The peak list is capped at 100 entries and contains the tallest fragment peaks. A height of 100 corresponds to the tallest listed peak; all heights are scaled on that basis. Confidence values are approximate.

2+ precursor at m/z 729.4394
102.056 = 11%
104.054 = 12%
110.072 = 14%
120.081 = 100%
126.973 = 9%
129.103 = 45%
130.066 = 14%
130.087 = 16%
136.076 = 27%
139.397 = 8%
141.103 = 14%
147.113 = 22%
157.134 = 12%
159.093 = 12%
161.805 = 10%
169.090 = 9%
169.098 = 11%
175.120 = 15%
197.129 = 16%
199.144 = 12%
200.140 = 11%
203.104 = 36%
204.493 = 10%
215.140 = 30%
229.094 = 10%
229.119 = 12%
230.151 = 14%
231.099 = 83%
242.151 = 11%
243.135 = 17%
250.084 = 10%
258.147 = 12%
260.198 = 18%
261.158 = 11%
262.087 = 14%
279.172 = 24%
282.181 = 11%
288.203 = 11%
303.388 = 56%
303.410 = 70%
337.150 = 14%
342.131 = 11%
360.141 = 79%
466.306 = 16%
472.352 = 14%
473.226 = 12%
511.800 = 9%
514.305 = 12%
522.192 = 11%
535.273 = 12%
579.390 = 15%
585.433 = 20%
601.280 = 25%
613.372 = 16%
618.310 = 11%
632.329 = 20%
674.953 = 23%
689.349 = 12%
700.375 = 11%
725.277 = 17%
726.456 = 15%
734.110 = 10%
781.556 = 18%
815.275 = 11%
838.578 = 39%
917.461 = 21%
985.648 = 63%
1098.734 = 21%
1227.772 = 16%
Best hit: TEEIFGPVLVILK
Confidence: 99%
Other possibilities: n/a
Formula: C70H116N14O19; Theoretical neutral mass: 1456.8541 Da; Error: +6.9 ppm; Explained intensity: 44%; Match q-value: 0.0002; Measured neutral mass: 1456.864 Da; Cleavage: one end was not made by the enzyme
Matched peaks: imm(E) at 102.056, imm(F) at 120.081, y1-H2O at 129.103, y1-NH3 at 130.087, y1 at 147.113, a2 at 203.104, b2 at 231.099, y2 at 260.198, b3-H2O at 342.131, b3 at 360.141, y4 at 472.352, b4 at 473.226, y5 at 585.433, y7 at 781.556, y8 at 838.578, y9 at 985.648, y10 at 1098.734, y11 at 1227.772

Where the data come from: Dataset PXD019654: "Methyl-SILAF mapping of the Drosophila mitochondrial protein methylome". The sample was obtained from Drosophila melanogaster. Enzyme: trypsin. For these spectra the fragmentation method was HCD.